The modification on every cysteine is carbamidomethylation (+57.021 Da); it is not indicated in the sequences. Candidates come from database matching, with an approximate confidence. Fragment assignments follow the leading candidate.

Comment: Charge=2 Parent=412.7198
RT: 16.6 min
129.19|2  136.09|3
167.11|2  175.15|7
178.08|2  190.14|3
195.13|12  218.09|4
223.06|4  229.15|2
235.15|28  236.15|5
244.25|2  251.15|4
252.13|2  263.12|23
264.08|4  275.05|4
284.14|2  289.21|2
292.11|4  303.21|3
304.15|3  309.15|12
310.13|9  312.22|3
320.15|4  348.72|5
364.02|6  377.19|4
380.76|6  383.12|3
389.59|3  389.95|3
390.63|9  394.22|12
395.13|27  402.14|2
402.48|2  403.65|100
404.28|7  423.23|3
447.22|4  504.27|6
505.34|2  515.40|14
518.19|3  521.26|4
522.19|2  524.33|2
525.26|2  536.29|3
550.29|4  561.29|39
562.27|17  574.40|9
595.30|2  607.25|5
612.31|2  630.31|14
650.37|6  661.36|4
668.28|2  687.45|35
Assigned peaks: 175.15: y1 +R | 289.21: y2 +N | 515.40: y4 +LL | 630.31: y5 +D | 687.45: y6 +G | 195.13: b2 +HG | 310.13: b3 +D | 423.23: b4 +L | 536.29: b5 +L | 650.37: b6 +N | 292.11: b3-H2O | 167.11: a2 | 403.65: p-H2O 2+
ID: HGDLLNR
Probability: 99%
Formula: C34H57N13O11; Calculated monoisotopic mass: 823.4300 Da; Error: -6.1 ppm; Bonds covered: 6 of 6; From protein: Acyl-[acyl-carrier-protein] desaturase (AB1Y20_017947, A0AB34JQP6); Protein's organism: Prymnesium parvum; Stretches of unproven order: none

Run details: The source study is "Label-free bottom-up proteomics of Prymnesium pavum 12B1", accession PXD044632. Derived from Prymnesium parvum. Experimental condition: strain: 12B1; material: lyophilized cell pellet; extract: tryptic peptides (urea/SDS lysate). The digesting enzyme was trypsin. Acquisition: CID on Orbitrap Fusion. MS2 resolution: low (0.5 m/z tolerance).